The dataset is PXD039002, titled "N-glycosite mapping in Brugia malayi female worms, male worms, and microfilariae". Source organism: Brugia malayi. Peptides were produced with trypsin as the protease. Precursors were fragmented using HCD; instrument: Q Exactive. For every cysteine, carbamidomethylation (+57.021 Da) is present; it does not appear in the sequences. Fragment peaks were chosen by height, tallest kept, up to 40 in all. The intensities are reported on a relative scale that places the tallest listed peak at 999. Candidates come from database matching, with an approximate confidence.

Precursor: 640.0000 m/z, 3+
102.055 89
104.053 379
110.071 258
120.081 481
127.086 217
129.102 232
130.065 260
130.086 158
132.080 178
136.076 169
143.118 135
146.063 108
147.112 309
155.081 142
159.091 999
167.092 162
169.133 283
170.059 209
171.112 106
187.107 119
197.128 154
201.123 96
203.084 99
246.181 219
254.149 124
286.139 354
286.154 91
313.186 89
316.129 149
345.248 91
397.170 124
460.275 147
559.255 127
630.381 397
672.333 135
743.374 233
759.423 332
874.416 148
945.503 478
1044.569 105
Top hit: MSSGPVIAMVWEGLDVVK 99%
Mods: none; Molecular formula: C86H140N20O25S2; Precursor mass error: +2.2 ppm; Cleavages seen: 11 of 17; Stretches of unproven order: M1-V6, G13-L14
Peak labels: {"y1+": 147.112, "y2+": 246.181, "y3+": 345.248, "y4+": 460.275, "y6+": 630.381, "y7+": 759.423, "y8+": 945.503, "y9+": 1044.569, "b6+": 559.255, "b7+": 672.333, "b8+": 743.374, "b9+": 874.416, "y1-H2O+": 129.102, "y1-NH3+": 130.086, "internal-GP-CO": 127.086, "internal-GL-CO": 143.118, "internal-GP": 155.081, "internal-PV-CO": 169.133, "internal-GL": 171.112, "internal-PV": 197.128, "internal-AM": 203.084, "internal-GPV": 254.149, "internal-GLD": 286.139, "internal-VW": 286.154, "internal-WE": 316.129, "imm E": 102.055, "imm M": 104.053, "imm W": 159.091}